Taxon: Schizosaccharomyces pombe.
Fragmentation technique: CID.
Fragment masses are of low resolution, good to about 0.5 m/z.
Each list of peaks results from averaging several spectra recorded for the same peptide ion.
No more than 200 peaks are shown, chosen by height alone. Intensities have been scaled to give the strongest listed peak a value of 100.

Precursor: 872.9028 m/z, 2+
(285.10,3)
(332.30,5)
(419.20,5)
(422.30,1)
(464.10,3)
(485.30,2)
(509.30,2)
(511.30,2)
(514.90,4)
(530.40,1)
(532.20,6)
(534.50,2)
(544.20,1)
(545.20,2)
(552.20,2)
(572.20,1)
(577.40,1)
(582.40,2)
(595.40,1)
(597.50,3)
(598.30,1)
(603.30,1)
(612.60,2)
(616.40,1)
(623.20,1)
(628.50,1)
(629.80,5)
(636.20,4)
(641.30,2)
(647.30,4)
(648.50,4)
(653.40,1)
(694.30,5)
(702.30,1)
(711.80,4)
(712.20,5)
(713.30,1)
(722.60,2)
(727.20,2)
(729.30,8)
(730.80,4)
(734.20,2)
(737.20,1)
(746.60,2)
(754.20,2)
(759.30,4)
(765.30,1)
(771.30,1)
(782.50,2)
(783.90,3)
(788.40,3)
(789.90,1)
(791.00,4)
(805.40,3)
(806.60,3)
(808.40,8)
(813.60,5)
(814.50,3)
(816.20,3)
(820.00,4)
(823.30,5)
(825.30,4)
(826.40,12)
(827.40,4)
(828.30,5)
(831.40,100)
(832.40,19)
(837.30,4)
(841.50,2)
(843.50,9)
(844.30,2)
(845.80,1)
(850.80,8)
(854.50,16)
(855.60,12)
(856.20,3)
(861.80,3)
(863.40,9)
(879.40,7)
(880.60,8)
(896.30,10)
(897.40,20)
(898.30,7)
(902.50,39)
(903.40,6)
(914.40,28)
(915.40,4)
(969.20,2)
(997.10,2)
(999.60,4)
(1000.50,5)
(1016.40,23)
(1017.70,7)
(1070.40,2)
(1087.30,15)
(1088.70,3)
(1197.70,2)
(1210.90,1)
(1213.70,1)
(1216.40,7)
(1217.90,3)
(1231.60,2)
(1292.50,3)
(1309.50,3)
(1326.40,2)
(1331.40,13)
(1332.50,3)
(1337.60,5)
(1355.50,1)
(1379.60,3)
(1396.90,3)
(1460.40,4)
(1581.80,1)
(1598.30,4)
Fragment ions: y_3 +GQK = 332.30; y_4 +S = 419.20; y_5 +L = 532.20; y_6 +D = 647.30; y_7 +S = 734.20; y_8 +P = 831.40; y_9 +A = 902.50; y_10 +N = 1016.40; y_11 +A = 1087.30; y_12 +E = 1216.40; y_13 +D = 1331.40; y_14++ +E = 730.80; b_3 +NGL = 285.10; b_7 = 729.30; b_8 +N = 843.50; b_9 +A = 914.40; b_13 = 1326.40; b_6-NH3 = 641.30; b_7-NH3 = 712.20; b_8-H2O = 825.30; b_8-NH3 = 826.40; b_9-H2O = 896.30; b_9-NH3 = 897.40; b_13-NH3 = 1309.50; b_7-NH3 isotope = 713.30; b_8-NH3 isotope = 827.40; y_8 isotope = 832.40; b_9-NH3 isotope = 898.30; y_9 isotope = 903.40; b_9 isotope = 915.40; y_13 isotope = 1332.50
Ranking:
* NGLEDEANAPSDLSGQK, probability 0.99
Mods: none | Elemental formula: C70H113N21O31 | Calculated mass: 1743.7911 Da | Matched intensity: 59% | From protein: Multisubstrate pseudouridine synthase 7 (pus7, O74343) | Taxon: Schizosaccharomyces pombe | Residues the ladder does not order: N1-L3, G15-K17